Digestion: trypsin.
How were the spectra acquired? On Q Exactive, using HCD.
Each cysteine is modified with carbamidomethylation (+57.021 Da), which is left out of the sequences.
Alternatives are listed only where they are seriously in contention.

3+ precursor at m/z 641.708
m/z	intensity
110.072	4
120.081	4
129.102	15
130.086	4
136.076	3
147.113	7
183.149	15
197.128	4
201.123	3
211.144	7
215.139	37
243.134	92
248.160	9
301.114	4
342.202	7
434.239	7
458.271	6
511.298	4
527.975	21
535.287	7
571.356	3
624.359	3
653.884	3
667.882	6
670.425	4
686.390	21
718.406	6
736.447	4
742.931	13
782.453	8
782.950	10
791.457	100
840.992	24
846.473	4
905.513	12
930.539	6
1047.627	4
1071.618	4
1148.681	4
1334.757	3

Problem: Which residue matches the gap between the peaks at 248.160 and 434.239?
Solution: Observed 186.079, residue mass 186.079, matched to tryptophan (W).

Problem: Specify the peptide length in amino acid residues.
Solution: 17 residues long.

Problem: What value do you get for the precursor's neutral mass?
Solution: Mass (neutral) 1922.102 Da, computed as (m/z − 1.00728) × 3.

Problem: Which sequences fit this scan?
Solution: IEVPISGRPKPTITWTK, high, 99%

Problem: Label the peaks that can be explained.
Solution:
129.102 y(1)-H2O
130.086 y(1)-NH3
147.113 y(1)
183.149 internal PI-CO
197.128 internal VP
201.123 internal IS
211.144 internal PI
215.139 a(2)
243.134 b(2)
248.160 y(2)
342.202 b(3)
434.239 y(3)
511.298 internal PISGR
527.975 y(14) 3+
535.287 y(4)
686.390 y(12) 2+
742.931 y(13) 2+
782.453 y(14)-H2O 2+
782.950 y(14)-NH3 2+
791.457 y(14) 2+
840.992 y(15) 2+
846.473 y(7)
905.513 y(16) 2+
1071.618 y(9)